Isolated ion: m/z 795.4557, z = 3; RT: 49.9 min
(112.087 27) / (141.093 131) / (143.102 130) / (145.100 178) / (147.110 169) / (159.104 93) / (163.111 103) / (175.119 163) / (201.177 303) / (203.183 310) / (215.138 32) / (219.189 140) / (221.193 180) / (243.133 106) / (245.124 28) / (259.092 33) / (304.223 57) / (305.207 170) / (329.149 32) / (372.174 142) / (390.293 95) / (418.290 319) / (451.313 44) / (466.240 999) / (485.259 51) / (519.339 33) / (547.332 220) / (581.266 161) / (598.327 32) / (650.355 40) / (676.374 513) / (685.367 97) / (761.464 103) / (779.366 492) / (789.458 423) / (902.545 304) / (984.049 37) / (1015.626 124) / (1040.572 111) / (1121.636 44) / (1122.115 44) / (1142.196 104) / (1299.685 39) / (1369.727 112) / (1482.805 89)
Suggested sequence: (+304.21)-LEEIIIASK(+304.21)PTN(+0.98)GFSR
How sure: 99%
Molecular formula: C93[13C]14H178N26[15N]2O32
Precursor mass error: -5.0 ppm
Matched intensity: 66%
Stretches of unproven order: A7-K9, P10-T11, G13-S15
Interpreted peaks:
- 466.240: y4+
- 676.374: b3+
- 779.366: y7+
- 789.458: b4+
- 418.290: b1+
- 902.545: b5+
- 547.332: b2+
- 175.119: y1+
- 581.266: y5+
- 372.174: int EEI
- 1015.626: b6+
- 1369.727: y10+
- 243.133: int EI
- 761.464: a4+
- 685.367: y10++
- 390.293: a1+
- 1482.805: y11+
- 485.259: int EEII
- 984.049: y15++
- 259.092: int EE
- 519.339: a2+
- 215.138: int EI-CO
- 245.124: y2-NH3+
- 112.087: immonium R-NH3

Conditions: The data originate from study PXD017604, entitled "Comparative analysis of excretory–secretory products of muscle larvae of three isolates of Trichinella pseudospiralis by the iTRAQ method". Organism(s): Trichinella pseudospiralis. The sample: material: excretory-secretory products of muscle larvae; time: muscle larva stage; isolates mixed: USA, Australia, Russia (2 channels each). Proteolysis was carried out with trypsin. The data come from Q Exactive.